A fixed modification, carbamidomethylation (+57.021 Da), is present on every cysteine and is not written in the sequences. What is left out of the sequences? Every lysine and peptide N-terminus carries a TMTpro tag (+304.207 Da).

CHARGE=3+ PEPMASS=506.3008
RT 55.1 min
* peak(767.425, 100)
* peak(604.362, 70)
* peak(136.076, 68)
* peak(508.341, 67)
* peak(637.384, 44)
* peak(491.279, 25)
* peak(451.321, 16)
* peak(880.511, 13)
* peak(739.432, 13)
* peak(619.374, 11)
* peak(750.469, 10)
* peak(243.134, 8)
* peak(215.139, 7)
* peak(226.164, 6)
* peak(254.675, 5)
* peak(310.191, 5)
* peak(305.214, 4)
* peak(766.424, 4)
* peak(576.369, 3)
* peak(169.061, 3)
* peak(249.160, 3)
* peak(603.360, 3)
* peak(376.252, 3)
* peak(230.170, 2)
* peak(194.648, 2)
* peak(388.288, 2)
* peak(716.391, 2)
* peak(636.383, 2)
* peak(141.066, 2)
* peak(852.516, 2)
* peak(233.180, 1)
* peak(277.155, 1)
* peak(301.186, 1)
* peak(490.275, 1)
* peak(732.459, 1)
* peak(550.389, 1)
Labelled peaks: 451.321 y1, 226.164 y1²⁺, 508.341 y2, 254.675 y2²⁺, 637.384 y3, 750.469 y4, 376.252 b1, 491.279 b2, 604.362 b3, 767.425 b4, 880.511 b5, 619.374 y3-H2O, 310.191 y3-H2O²⁺, 732.459 y4-H2O, 576.369 a3, 739.432 a4, 852.516 a5, 215.139 LE-CO internal, 243.134 LE internal, 249.160 LY-CO internal, 277.155 LY internal, 136.076 imm(Y), 305.214 tag ion
Likeliest peptide: ADLYLEGK
Estimated probability: 99%
Not ruled out: n/a
Precursor error: +0.8 ppm | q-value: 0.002 | Source protein: Isoleucine--tRNA ligase, mitochondrial (Iars2, Q8BIJ6) | Position in protein: 618-625 | Taxon: Mus musculus

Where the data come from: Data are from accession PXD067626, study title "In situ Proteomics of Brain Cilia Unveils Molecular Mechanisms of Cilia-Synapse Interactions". Sample from Mus musculus. Sample conditions: extract: streptavidin-enriched biotinylated proteins; fraction: fraction 5. Digestion was done with trypsin. Peptide fragmentation: HCD.